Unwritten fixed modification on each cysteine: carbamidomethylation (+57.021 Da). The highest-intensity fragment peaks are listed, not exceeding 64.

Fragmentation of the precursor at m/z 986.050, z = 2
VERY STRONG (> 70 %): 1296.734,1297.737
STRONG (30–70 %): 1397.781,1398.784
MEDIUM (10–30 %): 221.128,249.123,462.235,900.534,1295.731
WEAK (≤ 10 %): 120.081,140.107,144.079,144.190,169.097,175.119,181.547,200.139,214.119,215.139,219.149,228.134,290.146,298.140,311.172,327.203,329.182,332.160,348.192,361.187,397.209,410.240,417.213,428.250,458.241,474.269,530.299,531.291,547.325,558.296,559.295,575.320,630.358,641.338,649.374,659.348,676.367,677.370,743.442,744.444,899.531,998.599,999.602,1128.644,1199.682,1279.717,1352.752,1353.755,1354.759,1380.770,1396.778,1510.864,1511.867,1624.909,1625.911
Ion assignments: 175.119 = y1+ +R, 290.146 = y2+ +D, 474.269 = y3+ +K[Propionyl], 531.291 = y4+ +G, 630.358 = y5+ +V, 743.442 = y6+ +L, 899.531 = y8+ +GV, 998.599 = y9+ +V, 1295.731 = y12+ +PAE, 1396.778 = y13+ +T, 249.123 = b2+ +TF, 348.192 = b3+ +V, 462.235 = b4+ +N, 575.320 = b5+ +I, 676.367 = b6+ +T, 558.296 = b5-NH3+, 221.128 = a2+, 547.325 = a5+, 298.140 = int PAE, 311.172 = int NIT-H2O, 327.203 = int VNI, 329.182 = int NIT, 361.187 = int FVN, 397.209 = int PAEV, 428.250 = int VNIT, 120.081 = immonium F
Best candidate: TFVNITPAEVGVLVGK[Propionyl]DR
Estimated confidence: 0.90
Backbone bonds with an ion: 13 of 17 | From protein: Profilin-1 (PFN1, P07737) | Measured neutral mass: 1970.085 Da | Order not shown by the fragments: T1-F2, P7-E9, G11-V12

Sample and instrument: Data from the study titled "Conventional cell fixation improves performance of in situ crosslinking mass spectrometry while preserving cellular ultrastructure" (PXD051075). The study's record names Escherichia coli and Homo sapiens. Recorded for this sample: strain: A549; material: cells; treatment: no fixation; dose: 1 mM labeling reagent; time: 30 min labeling; medium: Ham's F-12K with 10% FBS. Proteins were cut into peptides with trypsin. The spectra come from Orbitrap Eclipse, and fragmentation was by HCD.